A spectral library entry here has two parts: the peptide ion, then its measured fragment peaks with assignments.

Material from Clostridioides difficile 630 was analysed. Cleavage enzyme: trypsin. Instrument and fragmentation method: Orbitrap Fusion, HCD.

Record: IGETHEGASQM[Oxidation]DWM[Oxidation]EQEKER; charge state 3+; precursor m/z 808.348
```text
1272.515=151 <b12>
1266.551=150 <y9>
1091.474=195
1087.508=235
1010.449=201 <b10>
965.431=308 <y7>
912.397=139
901.441=477 <y7-CH4SO>
882.391=148 <b9>
846.866=183
818.393=591 <y6>
815.361=173
795.367=211 <b8>
787.348=258
783.341=142
781.683=152
724.322=194 <b7>
689.355=215 <y5>
667.305=132 <b6>
653.951=199
577.755=132
576.261=356 <y8²⁺>
561.307=237 <y4>
538.258=147 <b5>
432.259=198 <y3>
401.204=138 <b4>
288.119=123 <int GET>
175.119=318 <y1>
173.860=110
173.450=506
173.431=999
159.091=387 <imm(W)>
```
Est. probability: 0.99

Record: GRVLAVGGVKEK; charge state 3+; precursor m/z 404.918
```text
781.507=50
716.422=37 <y7>
710.427=59 <b8>
617.363=361 <y6>
596.388=36 <b6>
568.394=97 <a6>
560.340=73 <y5>
553.779=62
514.263=62
497.319=999 <b5>
472.254=47
471.257=162
469.324=524 <a5>
453.244=70
426.282=337 <b4>
425.298=43
414.233=42 <int GVKE>
398.288=125 <a4>
386.239=67 <y3-H2O>
375.197=67
313.198=167 <b3>
312.213=39
309.184=59 <y6²⁺>
296.170=63 <b3-NH3>
286.140=49
285.201=92 <a3>
276.154=122 <y2>
258.144=158 <y2-H2O>
240.134=140
235.166=101
233.164=38
228.170=51 <int VK>
214.128=99 <b2>
203.118=45
199.647=74
199.180=53
197.102=69 <b2-NH3>
175.119=92
173.435=239
147.113=118 <y1>
```
Est. probability: 0.99

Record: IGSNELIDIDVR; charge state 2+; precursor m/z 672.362
```text
1063.623=42
972.540=67 <y8>
843.497=104 <y7>
730.406=186 <y6>
617.332=147 <y5>
502.304=98 <y4>
484.205=61 <b5-NH3>
456.208=57
438.793=48
355.164=45 <b4-NH3>
274.188=424 <y2>
268.042=46
266.702=37
255.146=71
197.130=43
178.927=38
175.120=73 <y1>
173.456=38
173.439=999
171.113=35 <b2>
```
Est. probability: 0.99

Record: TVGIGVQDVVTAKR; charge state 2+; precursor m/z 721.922
```text
1244.704=88
1242.718=414 <y12>
1200.649=45
1185.684=63 <y11>
1102.584=99
1072.610=999 <y10>
1055.583=66 <y10-NH3>
1015.589=180 <y9>
916.521=668 <y8>
899.498=104 <y8-NH3>
877.445=70
788.463=349 <y7>
673.436=259 <y6>
621.864=113 <y12²⁺>
600.324=426
591.322=50
574.365=197 <y5>
551.798=150
536.809=105 <y10²⁺>
509.306=49 <b6-H2O>
475.298=142 <y4>
458.765=55 <y8²⁺>
450.253=86 <y8-NH3²⁺>
410.240=108 <b5-H2O>
374.251=62 <y3>
343.234=123
327.204=56 <int VGIG>
305.182=47
299.208=78
258.145=617 <b3>
244.093=44 <int QD>
240.135=54 <b3-H2O>
228.134=122 <int VQ>
215.139=144
201.123=284 <b2>
175.119=145 <y1>
173.453=45
173.434=275
173.128=629 <a2>
171.113=55 <int GI>
```
Est. probability: 0.99

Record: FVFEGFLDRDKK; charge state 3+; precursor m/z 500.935
```text
1108.550=121
1107.596=97 <y9>
980.446=103
978.535=225 <y8>
976.936=58
961.509=79 <y8-NH3>
832.429=82
774.442=96 <y6>
661.360=58 <y5>
627.827=180 <y10²⁺>
554.300=60 <y9²⁺>
546.338=49 <y4>
535.102=63
489.768=72 <y8²⁺>
469.952=53
381.748=50
346.969=59
334.138=85 <int FEG>
331.862=42
277.119=107 <int FE>
275.208=102 <y2>
261.280=49
256.863=46
249.124=223 <int FE-CO>
247.144=139 <b2>
227.088=46
219.149=600 <a2>
173.438=999
172.383=42
147.113=102 <y1>
```
Est. probability: 0.99